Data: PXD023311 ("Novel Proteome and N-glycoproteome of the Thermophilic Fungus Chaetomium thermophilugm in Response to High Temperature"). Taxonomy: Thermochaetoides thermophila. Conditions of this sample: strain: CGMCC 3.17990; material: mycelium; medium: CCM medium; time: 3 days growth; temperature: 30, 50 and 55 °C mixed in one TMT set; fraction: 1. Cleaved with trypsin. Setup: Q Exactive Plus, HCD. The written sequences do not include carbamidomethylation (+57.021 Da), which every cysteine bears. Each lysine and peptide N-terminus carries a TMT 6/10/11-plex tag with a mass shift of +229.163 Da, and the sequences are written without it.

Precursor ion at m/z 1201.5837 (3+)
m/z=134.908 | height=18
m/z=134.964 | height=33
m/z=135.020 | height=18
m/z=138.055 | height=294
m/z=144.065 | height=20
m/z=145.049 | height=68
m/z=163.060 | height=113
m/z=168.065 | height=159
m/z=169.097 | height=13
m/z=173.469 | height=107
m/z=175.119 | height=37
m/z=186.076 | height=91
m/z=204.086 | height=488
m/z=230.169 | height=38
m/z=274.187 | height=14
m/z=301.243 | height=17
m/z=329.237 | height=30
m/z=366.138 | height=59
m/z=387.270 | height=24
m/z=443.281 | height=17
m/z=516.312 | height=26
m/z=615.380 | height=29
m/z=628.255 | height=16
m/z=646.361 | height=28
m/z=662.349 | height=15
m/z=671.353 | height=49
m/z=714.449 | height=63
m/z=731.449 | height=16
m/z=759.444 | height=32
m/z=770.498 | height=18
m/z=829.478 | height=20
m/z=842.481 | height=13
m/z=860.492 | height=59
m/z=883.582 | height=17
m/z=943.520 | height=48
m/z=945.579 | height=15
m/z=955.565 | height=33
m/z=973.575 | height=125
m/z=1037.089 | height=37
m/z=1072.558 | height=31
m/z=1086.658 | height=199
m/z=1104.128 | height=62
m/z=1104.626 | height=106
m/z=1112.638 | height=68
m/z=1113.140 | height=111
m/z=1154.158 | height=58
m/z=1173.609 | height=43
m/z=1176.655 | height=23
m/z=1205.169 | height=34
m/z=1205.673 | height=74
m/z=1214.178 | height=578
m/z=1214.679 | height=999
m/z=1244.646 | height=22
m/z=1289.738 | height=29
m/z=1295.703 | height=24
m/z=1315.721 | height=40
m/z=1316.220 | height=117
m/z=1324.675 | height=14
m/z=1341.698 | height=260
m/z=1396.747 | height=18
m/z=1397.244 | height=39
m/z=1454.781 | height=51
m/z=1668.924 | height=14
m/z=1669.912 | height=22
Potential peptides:
1. VN[+1378.4757]ITILPATENDVVEIVR, probability 90%
Modifications: an N-glycan of composition HexNAc2Hex6 on N2
Elemental formula: C148[13C]4H257N26[15N]O71
Calculated monoisotopic mass: 3601.7434 Da
Precursor mass error: -3.9 ppm
Matched intensity: 75%
Backbone bonds with an ion: 16 of 17
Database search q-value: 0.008
Organism: Chaetomium thermophilum
Measured neutral mass: 3601.729 Da
Order not fixed by the main ion series: T4-I5
Peak annotations:
mz,ion
175.119,y1+ +R
274.187,y2+ +V
387.270,y3+ +I
516.312,y4+ +E
615.380,y5+ +V
714.449,y6+ +V
829.478,y7+ +D
943.520,y8+ +N
1072.558,y9+ +E
1173.609,y10+ +T
1244.646,y11+ +A
1341.698,y12+ +P
671.353,y12++
1454.781,y13+ +L
1668.924,y15+ +TI
329.237,b1+ +V
443.281,b2+ +N
770.498,b5+ +ITI
883.582,b6+ +L
1324.675,y12-NH3+
662.349,y12-H2O++
301.243,a1+
138.055,oxonium HexNAc fragment
144.065,oxonium HexNAc fragment
168.065,oxonium HexNAc-2H2O
186.076,oxonium HexNAc-H2O
204.086,oxonium HexNAc
366.138,oxonium HexHexNAc
1112.638,Y0++
1214.178,Y1++
1315.721,Y2++
1396.747,Y3++
169.097,internal-PA
628.255,internal-PATEND
230.169,tag ion
1113.140,Y0++ iso1
1214.679,Y1++ iso1
1316.220,Y2++ iso1
1397.244,Y3++ iso1